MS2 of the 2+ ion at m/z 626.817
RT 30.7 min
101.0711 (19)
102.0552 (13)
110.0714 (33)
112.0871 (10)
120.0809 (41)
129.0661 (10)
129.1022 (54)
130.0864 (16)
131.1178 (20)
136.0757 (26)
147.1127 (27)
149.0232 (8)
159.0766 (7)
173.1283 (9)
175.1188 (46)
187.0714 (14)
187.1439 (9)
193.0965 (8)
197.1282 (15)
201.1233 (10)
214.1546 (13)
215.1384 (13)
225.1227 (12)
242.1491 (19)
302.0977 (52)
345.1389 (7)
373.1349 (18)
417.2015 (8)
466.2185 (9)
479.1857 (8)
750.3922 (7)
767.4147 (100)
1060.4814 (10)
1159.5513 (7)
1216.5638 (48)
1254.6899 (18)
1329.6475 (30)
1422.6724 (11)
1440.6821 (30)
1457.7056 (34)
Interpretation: ADDAIPSAHVTR
Estimated probability: 90%
Molecular formula: C52H85N17O19
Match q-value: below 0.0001
Protein match: 26S proteasome non-ATPase regulatory subunit 8 (G4M1T7)
Position in protein: 241-252
Taxon: Schistosoma mansoni
Residues whose order the peaks leave open: A1-D2, P6-T11
Fragment annotation: {"y7": 767.4147, "b3": 302.0977, "y1": 175.1188, "imm(H)": 110.0714, "b4": 373.1349, "b2": 187.0714, "imm(R-NH3)": 112.0871, "y7-NH3": 750.3922, "a4": 345.1389, "a2": 159.0766}

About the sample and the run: The sample originates from Schistosoma mansoni. Recorded for this sample: material: male posterior third (back end); time: adult, 45 days after mouse infection; sex: male. Proteins were cut into peptides with trypsin.